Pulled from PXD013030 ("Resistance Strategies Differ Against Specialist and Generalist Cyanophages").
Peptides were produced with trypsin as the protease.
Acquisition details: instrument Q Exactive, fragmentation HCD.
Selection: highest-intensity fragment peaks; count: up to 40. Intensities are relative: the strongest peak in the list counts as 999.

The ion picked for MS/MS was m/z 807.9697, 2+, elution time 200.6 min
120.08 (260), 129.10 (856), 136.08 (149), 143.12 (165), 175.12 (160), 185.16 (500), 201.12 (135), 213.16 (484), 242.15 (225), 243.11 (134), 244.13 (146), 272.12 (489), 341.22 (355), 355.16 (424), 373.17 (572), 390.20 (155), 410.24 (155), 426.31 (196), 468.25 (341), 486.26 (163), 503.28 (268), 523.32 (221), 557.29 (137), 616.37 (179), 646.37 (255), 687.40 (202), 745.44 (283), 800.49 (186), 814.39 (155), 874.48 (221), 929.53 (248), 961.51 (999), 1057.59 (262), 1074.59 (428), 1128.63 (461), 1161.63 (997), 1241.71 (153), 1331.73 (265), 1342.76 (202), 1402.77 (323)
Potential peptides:
  VLAGLSISEVRPINF [probable]
PTMs: none
Molecular formula: C74H123N19O21
Calculated monoisotopic mass: 1613.9141 Da
Error: +6.7 ppm
Measured neutral mass: 1613.925 Da
Order taken from the database: V1-L2, R11-F15
Assigned peaks:
ion	m/z
imm. F	120.08
a2	185.16
internal LS	201.12
b2	213.16
internal LAG	242.15
b4	341.22
b6-H2O	523.32
y5	646.37
y6	745.44
y7	874.48
y8	961.51
y9	1074.59
y10	1161.63
y12	1331.73
y13	1402.77